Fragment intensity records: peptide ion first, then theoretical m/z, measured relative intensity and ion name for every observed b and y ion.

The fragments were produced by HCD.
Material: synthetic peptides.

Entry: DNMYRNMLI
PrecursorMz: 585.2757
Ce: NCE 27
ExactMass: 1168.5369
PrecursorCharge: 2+
mass: [132.102,230.077,245.186,397.666,463.186,646.370,794.325,809.434,925.365,940.474,1038.450]
intensity: [93,45,46,23,16,33,22,34,100,17,44]
label: ["y1","b2","y2","b6++","b7++","y5","b6","y6","b7","y7","b8"]

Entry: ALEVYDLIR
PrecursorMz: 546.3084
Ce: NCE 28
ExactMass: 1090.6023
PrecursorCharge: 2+
mass: [175.119,185.128,288.203,314.171,340.192,401.287,413.239,454.248,510.790,516.314,679.377,778.446,907.488,1020.572]
intensity: [9,68,11,45,12,15,9,3,3,28,100,71,99,1]
label: ["y1","b2","y2","b3","y5++","y3","b4","y7++","y8++","y4","y5","y6","y7","y8"]

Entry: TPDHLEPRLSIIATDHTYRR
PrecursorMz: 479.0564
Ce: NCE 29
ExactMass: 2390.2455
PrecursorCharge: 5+
mass: [175.119,199.108,244.802,298.169,316.826,340.505,347.164,366.699,378.200,382.868,424.212,451.194,474.736,510.254,530.283,564.278,566.797,566.985,573.799,595.331,609.999,630.341,647.694,686.883,731.722,732.390]
intensity: [8,1,2,1,4,5,2,53,3,3,8,3,38,100,1,3,17,32,58,2,4,30,6,5,4,2]
label: ["y1","b2","y5+++","y4++","y7+++","y8+++","b6++","y5++","y9+++","b10+++","y6++","b4","y7++","y8++","b9++","b5","y9++","y14+++","b10++","y4","y15+++","b11++","y16+++","b12++","y18+++","y5"]

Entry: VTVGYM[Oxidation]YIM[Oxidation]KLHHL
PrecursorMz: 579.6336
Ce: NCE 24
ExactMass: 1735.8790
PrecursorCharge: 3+
mass: [132.102,136.078,201.123,269.161,357.213,406.220,519.304,609.312,609.799,690.844,719.354,768.889,794.434,819.413]
intensity: [2,3,37,7,1,3,1,4,2,9,67,100,2,39]
label: ["y1","imm(Y)","b2","y2","b4","y3","y4","y9++","b10++","y10++","y11++","y12++","y6","y13++"]